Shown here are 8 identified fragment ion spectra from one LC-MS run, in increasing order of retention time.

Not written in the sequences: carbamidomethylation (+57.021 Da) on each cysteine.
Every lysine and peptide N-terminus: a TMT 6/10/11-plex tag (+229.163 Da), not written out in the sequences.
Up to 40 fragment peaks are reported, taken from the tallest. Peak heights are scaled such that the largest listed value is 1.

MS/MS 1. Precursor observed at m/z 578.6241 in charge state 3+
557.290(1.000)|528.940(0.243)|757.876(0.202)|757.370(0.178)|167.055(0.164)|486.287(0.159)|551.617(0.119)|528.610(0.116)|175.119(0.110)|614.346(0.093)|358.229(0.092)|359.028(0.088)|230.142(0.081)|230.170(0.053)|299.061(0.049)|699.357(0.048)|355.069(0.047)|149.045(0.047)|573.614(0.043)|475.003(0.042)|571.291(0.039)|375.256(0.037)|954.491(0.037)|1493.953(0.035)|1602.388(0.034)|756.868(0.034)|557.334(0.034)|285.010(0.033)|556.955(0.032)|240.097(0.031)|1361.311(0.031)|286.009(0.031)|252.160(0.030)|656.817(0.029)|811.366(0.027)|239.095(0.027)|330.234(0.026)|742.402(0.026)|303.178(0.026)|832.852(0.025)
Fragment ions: 175.119 y1, 303.178 y2, 230.142 y3++, 358.229 b1, 486.287 b2, 614.346 b3, 742.402 b4, 571.291 y4-NH3, 699.357 y5-NH3, 330.234 a1, 557.290 precursor-CH4SO+++, 230.170 whole tag
Sequence: QQQQM[Oxidation]EQERQR
Probability: 99%
PTMs: oxidation on M5
Elemental formula: C65[13C]4H117N24[15N]O25S
Calculated mass: 1732.8478 Da
Bond coverage: 7 of 10

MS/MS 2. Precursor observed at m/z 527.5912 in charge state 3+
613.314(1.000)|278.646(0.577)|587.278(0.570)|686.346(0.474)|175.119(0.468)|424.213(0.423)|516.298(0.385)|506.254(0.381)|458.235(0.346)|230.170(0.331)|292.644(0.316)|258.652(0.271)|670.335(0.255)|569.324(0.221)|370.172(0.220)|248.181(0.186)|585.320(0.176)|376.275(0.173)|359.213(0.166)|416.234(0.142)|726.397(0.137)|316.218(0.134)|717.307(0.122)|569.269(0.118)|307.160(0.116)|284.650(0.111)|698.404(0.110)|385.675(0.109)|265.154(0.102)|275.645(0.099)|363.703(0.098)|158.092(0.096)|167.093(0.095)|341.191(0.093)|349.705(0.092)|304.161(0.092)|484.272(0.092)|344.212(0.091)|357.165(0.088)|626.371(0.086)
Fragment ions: 175.119 y1, 424.213 y6++, 344.212 b1, 158.092 y1-NH3, 278.646 y4-H2O++, 484.272 b3-CH4SO, 670.335 b5-CH4SO, 717.307 b5-NH3, 316.218 a1, 506.254 precursor-CH4SO+++, 230.170 whole tag
Sequence: NM[Oxidation]GADLCRQDR
Probability: 90%
PTMs: oxidation on M2
Elemental formula: C58[13C]4H106N21[15N]O22S2
Calculated mass: 1579.7398 Da
Bond coverage: 3 of 10

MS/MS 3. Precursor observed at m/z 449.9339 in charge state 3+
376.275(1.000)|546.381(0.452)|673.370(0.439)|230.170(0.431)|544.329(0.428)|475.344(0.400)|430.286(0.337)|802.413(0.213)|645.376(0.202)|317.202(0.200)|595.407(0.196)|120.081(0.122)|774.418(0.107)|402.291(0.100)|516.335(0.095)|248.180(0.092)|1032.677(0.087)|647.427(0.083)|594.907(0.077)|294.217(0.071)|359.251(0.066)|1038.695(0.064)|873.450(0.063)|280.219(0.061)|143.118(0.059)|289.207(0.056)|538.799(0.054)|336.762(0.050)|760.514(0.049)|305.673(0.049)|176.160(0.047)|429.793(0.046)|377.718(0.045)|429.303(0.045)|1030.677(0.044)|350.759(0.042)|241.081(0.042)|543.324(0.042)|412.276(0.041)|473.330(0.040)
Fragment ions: 376.275 y1, 475.344 y2, 546.381 y3, 317.202 b1, 430.286 b2, 544.329 b3, 673.370 b4, 802.413 b5, 873.450 b6, 359.251 y1-NH3, 412.276 b2-H2O, 289.207 a1, 402.291 a2, 516.335 a3, 645.376 a4, 774.418 a5, 230.170 whole tag
Sequence: SLNEEAVK
Probability: 99%
PTMs: only the fixed ones
Elemental formula: C53[13C]8H104N12[15N]2O19
Calculated mass: 1346.7811 Da
Bond coverage: 7 of 7

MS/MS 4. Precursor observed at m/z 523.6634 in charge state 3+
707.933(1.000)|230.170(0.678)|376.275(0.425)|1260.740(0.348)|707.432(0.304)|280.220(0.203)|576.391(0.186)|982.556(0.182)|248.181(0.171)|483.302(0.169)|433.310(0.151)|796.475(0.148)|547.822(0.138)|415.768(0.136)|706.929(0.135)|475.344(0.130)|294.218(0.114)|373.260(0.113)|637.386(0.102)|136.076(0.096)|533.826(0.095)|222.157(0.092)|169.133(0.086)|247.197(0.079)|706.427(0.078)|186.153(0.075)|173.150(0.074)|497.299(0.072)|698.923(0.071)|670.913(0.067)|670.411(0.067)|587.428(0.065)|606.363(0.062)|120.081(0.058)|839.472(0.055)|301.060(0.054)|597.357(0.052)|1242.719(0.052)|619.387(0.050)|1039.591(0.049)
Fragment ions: 376.275 y1, 475.344 y2, 576.391 y3, 796.475 y5, 982.556 y6, 587.428 b1, 294.218 b1++, 415.768 b3++, 497.299 b4++, 547.822 b5++, 597.357 b6++, 136.076 Imm-Y, 230.170 whole tag
Sequence: KWGYTVK
Probability: 99%
PTMs: only the fixed ones
Elemental formula: C67[13C]12H124N13[15N]3O16
Calculated mass: 1567.9695 Da
Bond coverage: 6 of 6

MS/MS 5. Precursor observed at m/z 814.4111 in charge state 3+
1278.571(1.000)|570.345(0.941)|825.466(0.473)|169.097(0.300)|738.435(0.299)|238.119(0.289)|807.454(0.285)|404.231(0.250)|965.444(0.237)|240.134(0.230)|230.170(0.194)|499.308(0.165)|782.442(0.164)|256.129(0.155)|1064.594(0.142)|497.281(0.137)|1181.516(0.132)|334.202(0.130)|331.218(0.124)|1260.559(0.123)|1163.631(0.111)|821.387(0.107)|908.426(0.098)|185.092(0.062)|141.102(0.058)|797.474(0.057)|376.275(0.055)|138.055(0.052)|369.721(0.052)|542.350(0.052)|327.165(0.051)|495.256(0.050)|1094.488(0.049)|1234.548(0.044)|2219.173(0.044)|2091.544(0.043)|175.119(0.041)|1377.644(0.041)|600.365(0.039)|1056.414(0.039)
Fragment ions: 175.119 y1, 821.387 y8, 908.426 y9, 965.444 y10, 1094.488 y11, 1181.516 y12, 1278.571 y13, 1377.644 y14, 331.218 b1, 499.308 b3, 570.345 b4, 738.435 b6, 825.466 b7, 1064.594 b10, 1260.559 y13-H2O, 807.454 b7-H2O, 542.350 a4, 797.474 a7, 141.102 internal PA-CO, 169.097 internal PA, 185.092 internal SP, 238.119 internal PAS-H2O, 240.134 internal PAA, 256.129 internal PAS, 327.165 internal APAS, 495.256 internal PAAPAS, 230.170 whole tag
Sequence: TPAAPASPAAVPSEGSGGSTTGWR
Probability: 99%
PTMs: only the fixed ones
Elemental formula: C102[13C]4H166N29[15N]O36
Calculated mass: 2440.2186 Da
Bond coverage: 13 of 23

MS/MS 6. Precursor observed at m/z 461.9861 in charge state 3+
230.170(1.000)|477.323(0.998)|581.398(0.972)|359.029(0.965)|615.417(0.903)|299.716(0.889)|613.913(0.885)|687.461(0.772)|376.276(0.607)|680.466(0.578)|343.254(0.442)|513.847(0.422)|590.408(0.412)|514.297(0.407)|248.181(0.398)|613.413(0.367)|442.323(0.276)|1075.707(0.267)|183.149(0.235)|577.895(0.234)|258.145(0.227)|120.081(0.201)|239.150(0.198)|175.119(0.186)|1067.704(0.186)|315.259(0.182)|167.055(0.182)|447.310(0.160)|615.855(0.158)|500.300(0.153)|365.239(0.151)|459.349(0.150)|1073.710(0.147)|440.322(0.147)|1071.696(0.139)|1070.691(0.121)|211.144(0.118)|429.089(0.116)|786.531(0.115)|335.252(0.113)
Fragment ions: 376.276 y1, 477.323 y2, 590.408 y3, 687.461 y4, 786.531 y5, 343.254 b1, 442.323 b2, 299.716 b3++, 581.398 b3-NH3, 680.466 b4-NH3, 315.259 a1, 183.149 internal PL-CO, 211.144 internal PL, 230.170 whole tag
Sequence: IVRVPLTK
Probability: 99%
PTMs: only the fixed ones
Elemental formula: C59[13C]8H120N14[15N]2O14
Calculated mass: 1382.9379 Da
Bond coverage: 7 of 7

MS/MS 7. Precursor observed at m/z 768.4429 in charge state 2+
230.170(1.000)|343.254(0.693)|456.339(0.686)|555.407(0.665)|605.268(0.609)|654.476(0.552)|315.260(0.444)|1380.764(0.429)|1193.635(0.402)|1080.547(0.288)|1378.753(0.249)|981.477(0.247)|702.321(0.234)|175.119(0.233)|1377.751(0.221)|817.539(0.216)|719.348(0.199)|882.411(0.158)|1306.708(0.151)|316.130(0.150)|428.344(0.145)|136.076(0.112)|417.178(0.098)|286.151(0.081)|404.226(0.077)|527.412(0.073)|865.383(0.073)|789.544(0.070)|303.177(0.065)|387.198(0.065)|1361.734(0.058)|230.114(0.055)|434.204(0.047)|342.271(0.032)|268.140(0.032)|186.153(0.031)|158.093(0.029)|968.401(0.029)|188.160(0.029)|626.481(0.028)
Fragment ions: 175.119 y1, 981.477 y7, 1080.547 y8, 1193.635 y9, 343.254 b1, 456.339 b2, 555.407 b3, 158.093 y1-NH3, 315.260 a1, 428.344 a2, 527.412 a3, 230.170 whole tag
Sequence: LLVHQRM[Oxidation]HTR
Probability: 90%
PTMs: oxidation on M7
Elemental formula: C63[13C]4H115N22[15N]O16S
Calculated mass: 1534.8717 Da
Bond coverage: 4 of 9

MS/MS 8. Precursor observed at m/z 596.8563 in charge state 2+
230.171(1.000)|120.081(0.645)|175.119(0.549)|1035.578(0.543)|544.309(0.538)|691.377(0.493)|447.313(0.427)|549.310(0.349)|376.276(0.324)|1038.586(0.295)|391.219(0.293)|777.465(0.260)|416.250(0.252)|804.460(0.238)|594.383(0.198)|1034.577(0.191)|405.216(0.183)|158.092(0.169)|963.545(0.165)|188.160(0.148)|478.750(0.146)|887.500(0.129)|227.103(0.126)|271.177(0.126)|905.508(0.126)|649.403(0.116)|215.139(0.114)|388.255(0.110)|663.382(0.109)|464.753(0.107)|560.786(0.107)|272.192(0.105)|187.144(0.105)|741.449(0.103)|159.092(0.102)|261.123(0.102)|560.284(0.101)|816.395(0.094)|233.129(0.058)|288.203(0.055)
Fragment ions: 175.119 y1, 288.203 y2, 649.403 y5, 777.465 y6, 416.250 b1, 544.309 b2, 691.377 b3, 804.460 b4, 905.508 b5, 158.092 y1-NH3, 271.177 y2-NH3, 887.500 b5-H2O, 388.255 a1, 663.382 a3, 187.144 internal LT-CO, 215.139 internal LT, 120.081 Imm-F, 159.092 Imm-W, 230.171 whole tag
Sequence: WQFLTLR
Probability: 99%
PTMs: only the fixed ones
Elemental formula: C55[13C]4H90N13[15N]O12
Calculated mass: 1191.6967 Da
Bond coverage: 6 of 6

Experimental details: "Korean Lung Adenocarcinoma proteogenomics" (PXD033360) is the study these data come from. Organism: Homo sapiens. Cryo-pulverized tissue lysed in 8 M urea, reduced, alkylated, LysC/trypsin digested, TMT 10-plex labelled, high-pH reversed-phase fractionated (24 fractions), nanoLC C18 50 cm, 180 min gradient, Q Exactive DDA HCD. Conditions of this sample: material: lung tissue; clinical group: never-smoker lung adenocarcinoma without EGFR or ALK alteration; extract: tryptic peptides, high-pH reversed-phase fraction, global proteome; fraction: 7. The peptides result from digestion with trypsin. Instrument = Q Exactive; fragmentation = HCD.